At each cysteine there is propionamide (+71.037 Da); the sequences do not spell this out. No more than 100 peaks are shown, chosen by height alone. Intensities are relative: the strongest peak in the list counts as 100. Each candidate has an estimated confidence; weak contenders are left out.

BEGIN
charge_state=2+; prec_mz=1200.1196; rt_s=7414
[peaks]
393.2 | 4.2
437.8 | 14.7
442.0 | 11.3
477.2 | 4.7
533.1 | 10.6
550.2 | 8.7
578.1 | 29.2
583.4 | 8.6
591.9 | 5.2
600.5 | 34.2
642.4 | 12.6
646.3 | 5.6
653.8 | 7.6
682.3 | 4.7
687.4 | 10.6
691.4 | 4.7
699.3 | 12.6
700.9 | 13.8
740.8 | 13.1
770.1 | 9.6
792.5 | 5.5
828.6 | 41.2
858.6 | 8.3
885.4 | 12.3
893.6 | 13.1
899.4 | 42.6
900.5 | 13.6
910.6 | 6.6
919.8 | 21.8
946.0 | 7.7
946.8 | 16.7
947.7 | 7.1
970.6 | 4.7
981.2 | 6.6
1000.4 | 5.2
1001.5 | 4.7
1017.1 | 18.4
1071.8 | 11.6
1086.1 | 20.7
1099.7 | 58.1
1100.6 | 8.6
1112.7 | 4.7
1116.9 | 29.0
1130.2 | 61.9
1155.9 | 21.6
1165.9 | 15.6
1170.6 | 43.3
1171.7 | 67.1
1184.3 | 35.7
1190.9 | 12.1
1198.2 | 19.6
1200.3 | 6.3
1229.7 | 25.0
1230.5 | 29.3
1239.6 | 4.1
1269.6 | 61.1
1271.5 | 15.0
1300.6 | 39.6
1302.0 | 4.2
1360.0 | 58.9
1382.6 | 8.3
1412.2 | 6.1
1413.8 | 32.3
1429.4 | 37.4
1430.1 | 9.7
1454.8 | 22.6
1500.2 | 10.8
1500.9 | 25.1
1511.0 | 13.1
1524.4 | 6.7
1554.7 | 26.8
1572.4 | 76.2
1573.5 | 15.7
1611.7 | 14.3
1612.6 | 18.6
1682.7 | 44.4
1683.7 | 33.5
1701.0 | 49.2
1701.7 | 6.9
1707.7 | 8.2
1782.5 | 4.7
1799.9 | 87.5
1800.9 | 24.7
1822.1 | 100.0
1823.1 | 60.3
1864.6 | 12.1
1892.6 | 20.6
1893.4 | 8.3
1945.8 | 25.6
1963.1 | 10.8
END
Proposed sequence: TQYNAPISAALVAEAAEVYYVR
Estimated confidence: 99%
Other contenders: none
Chemical formula: C109H167N27O34 | Precursor mass error: +3.2 ppm | Backbone bonds with an ion: 13 of 21 | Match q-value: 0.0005 | Source protein: Propanediol dehydratase small subunit PduE (pduE, A0A4V1GM22) | Protein's organism: Eubacterium maltosivorans | Precursor neutral mass: 2398.225 Da | Order not fixed by the main ion series: T1-Y3, N4-A5, P6-I7, S8-A10, Y20-R22
Fragment assignments:
* 1822.1 = y17
* 1799.9 = b18
* 1269.6 = y11
* 1823.1 = y17 13C
* 1099.7 = y9
* 1701.0 = b17
* 1170.6 = y10
* 899.4 = y7
* 828.6 = y6
* 1300.6 = b13
* 600.5 = y4
* 578.1 = b5
* 1554.7 = b16-NH3
* 1500.9 = b15
* 1229.7 = b12
* 1800.9 = b18 13C
* 1611.7 = y15
* 900.5 = y7 13C
* 699.3 = y5
* 1963.1 = b19
* 550.2 = a5
* 1100.6 = y9 13C
* 1382.6 = y12
* 858.6 = b8-NH3
* 1000.4 = b10-NH3
* 682.3 = y5-NH3
* 970.6 = y8
* 1112.7 = b11-H2O
* 393.2 = b3

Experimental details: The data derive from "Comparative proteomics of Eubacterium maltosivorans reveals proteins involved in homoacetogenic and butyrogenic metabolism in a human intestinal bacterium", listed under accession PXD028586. Sample species: Eubacterium maltosivorans. The sample: material: cells; time: late exponential phase. Proteins were proteolysed with trypsin. The measurements used LTQ Orbitrap as the mass spectrometer and CID for fragmentation. The fragment scans are low resolution (about ±0.5 m/z).